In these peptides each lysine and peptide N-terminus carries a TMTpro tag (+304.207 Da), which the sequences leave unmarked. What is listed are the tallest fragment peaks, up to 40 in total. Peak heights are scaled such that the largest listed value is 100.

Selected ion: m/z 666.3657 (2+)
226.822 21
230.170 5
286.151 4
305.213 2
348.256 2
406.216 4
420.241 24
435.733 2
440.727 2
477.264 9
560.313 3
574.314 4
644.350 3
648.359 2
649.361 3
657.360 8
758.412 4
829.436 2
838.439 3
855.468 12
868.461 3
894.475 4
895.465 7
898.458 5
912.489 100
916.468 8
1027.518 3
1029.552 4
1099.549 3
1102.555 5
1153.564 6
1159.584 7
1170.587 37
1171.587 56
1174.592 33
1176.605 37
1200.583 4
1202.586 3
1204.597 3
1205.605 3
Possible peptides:
1. DGPPTGSIQR 99%
Chemical formula: C50[13C]7H95N15[15N]2O19 | Intensity explained: 45% | Cleavages seen: 7 of 9 | Protein: TolB protein (Bd0632, Q6MQ52) | Position in protein: 370-379 | Species: Bdellovibrio bacteriovorus | Measured neutral mass: 1330.717 Da | Stretches of unproven order: P4-T5, Q9-R10
Explained peaks:
- 912.489: y9+
- 420.241: b1+
- 855.468: y8+
- 477.264: b2+
- 657.360: parent-H2O++
- 916.468: b7+
- 895.465: y9-NH3+
- 898.458: b7-H2O+
- 758.412: y7+
- 894.475: y9-H2O+
- 1029.552: b8+
- 286.151: y2-NH3+
- 574.314: b3+
- 838.439: y8-NH3+
- 560.313: y5+
- 829.436: b6+
- 305.213: intact tag

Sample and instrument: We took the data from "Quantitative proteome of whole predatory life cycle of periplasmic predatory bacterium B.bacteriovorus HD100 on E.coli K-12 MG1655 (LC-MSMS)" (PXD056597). The biological material was derived from Bdellovibrio bacteriovorus HD100. Sample details: strain: HD100 and K-12 MG1655; material: cell pellet; genotype: wild type; medium: Ca/HEPES buffer. For digestion, trypsin was used. The data come from Orbitrap Fusion Lumos.